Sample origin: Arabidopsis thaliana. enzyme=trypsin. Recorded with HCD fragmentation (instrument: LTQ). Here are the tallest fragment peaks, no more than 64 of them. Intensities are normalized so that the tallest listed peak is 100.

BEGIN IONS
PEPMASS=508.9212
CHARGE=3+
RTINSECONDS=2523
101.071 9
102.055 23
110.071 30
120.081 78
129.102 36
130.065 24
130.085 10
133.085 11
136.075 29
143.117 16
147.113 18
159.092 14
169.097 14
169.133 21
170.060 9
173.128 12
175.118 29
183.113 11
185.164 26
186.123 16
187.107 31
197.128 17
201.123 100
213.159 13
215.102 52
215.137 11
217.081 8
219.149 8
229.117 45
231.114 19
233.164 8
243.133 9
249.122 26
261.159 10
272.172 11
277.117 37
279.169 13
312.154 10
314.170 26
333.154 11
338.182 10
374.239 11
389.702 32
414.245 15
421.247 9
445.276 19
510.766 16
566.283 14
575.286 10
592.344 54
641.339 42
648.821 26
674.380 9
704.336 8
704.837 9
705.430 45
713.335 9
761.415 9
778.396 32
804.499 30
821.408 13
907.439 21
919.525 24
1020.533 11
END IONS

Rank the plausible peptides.
VEFELEHGFVYR, probability 0.99

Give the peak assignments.
102.055 imm E; 110.071 imm H; 120.081 imm F; 136.075 imm Y; 175.118 y1; 201.123 a2; 229.117 b2; 338.182 y2; 389.702 y6(2+); 510.766 y8(2+); 566.283 y9-H2O(2+); 575.286 y9(2+); 641.339 y5; 648.821 y10(2+); 704.336 y11-H2O(2+); 704.837 y11-H2O(2+)+i; 713.335 y11(2+); 778.396 y6; 907.439 y7